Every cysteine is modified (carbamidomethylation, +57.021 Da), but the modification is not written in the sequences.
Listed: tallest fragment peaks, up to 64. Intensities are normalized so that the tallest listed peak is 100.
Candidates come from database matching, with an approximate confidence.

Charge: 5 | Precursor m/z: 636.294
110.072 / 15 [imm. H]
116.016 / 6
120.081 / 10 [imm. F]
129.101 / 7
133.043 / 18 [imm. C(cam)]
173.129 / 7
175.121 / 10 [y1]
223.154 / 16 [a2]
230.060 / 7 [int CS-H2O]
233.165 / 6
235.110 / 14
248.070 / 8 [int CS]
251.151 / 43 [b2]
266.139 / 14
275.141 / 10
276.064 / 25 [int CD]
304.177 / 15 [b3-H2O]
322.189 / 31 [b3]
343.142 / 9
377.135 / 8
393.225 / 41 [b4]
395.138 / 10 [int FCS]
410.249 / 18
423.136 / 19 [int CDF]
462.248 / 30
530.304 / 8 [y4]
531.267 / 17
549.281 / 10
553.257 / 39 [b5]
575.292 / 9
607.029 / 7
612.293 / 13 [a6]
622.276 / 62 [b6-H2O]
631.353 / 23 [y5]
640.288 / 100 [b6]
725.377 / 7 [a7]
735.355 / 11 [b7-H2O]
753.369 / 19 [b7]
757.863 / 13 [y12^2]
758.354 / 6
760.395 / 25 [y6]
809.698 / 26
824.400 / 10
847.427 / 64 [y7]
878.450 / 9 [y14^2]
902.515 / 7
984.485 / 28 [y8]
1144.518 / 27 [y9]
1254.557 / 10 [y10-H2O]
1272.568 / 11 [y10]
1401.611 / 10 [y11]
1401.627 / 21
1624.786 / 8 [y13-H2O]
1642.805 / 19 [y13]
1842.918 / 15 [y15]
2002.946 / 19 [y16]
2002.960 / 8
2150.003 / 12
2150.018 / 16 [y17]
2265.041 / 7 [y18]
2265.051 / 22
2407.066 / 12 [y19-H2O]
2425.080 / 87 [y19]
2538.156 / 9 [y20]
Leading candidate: HLAACSLCDFCSLKLEQCHSETNLQR
Assignment confidence: confident
Runners-up: none close
Modifications: only the fixed ones; Chemical formula: C130H209N41O44S4; Intensity explained: 77%; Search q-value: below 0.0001; Measured neutral mass: 3176.434 Da

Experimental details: Source species: Sus scrofa domesticus. Experimental condition: material: spermatozoa. Proteins were subjected to digestion with trypsin. The experiment used TripleTOF 5600 as its mass spectrometer.